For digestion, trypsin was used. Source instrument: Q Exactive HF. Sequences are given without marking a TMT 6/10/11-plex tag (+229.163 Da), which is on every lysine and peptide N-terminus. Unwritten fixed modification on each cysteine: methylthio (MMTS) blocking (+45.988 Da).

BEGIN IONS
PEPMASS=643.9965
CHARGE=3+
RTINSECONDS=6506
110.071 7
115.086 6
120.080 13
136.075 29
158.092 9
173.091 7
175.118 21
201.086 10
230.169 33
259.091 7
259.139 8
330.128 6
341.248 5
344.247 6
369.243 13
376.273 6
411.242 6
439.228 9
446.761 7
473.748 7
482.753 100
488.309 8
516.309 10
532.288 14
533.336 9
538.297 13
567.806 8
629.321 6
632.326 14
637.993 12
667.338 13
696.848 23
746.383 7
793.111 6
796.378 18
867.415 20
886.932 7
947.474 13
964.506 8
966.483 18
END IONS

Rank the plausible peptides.
RFQSTDVAEEVYTR
P(correct): 99%

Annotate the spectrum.
immonium F 120.080; immonium Y 136.075; y1-NH3 158.092; int(AE-CO) 173.091; y1 175.118; int(AE) 201.086; whole tag 230.169; int(EE) 259.091; y2-NH3 259.139; int(AEE) 330.128; y3 439.228; b6-H2O^2 473.748; b6^2 482.753; b2-NH3 516.309; b7^2 532.288; b2 533.336; y4 538.297; b8^2 567.806; b9^2 632.326; p-H2O^3 637.993; y5 667.338; b10^2 696.848; b11^2 746.383; y6 796.378; y7 867.415; b6-NH3 947.474; b6 964.506; y8 966.483

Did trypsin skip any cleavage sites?
Count: 1. Location: after R1.

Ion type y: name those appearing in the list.
y1, y3, y4, y5, y6, y7 and y8.

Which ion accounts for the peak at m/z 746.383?
Assignment for m/z 746.383: b11^2, i.e. the first 11 residues (RFQSTDVAEEV), charge 2+.